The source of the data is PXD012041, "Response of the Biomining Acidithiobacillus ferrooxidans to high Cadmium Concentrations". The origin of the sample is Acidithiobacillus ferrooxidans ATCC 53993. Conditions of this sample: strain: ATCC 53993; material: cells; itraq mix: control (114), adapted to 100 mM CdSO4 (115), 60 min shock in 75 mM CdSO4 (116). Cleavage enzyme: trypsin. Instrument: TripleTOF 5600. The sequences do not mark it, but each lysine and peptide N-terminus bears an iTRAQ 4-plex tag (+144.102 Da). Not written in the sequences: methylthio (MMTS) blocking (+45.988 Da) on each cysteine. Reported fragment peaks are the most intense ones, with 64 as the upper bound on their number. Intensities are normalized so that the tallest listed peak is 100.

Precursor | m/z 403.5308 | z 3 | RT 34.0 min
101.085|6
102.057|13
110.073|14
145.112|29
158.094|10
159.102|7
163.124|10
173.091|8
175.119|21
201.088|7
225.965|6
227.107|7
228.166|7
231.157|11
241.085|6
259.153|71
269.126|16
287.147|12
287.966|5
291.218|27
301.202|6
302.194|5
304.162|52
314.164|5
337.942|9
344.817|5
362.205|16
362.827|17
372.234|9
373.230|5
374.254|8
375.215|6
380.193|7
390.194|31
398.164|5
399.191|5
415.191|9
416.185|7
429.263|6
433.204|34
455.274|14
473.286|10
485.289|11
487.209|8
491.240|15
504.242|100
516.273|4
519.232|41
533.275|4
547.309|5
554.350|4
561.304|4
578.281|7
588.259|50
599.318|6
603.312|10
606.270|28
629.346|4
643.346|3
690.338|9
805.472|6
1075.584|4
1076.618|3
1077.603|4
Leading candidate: NMESVAEER
Confidence: almost certain
Also possible: none found
PTMs: only the fixed ones
Precursor mass error: +6.7 ppm
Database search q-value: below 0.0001
Protein's organism: Acidithiobacillus ferrooxidans
Measured neutral mass: 1207.571 Da
Annotation:
y4: 504.242
b1: 259.153
y2: 304.162
b4-H2O: 588.259
b3: 519.232
y3: 433.204
b2: 390.194
b4: 606.270
y1: 175.119
a3: 491.240
immonium E: 102.057
a1: 231.157
y5: 603.312
y1-NH3: 158.094
y6: 690.338
y3-H2O: 415.191
y4-NH3: 487.209
int(AE-CO): 173.091
int(AE): 201.088
y3-NH3: 416.185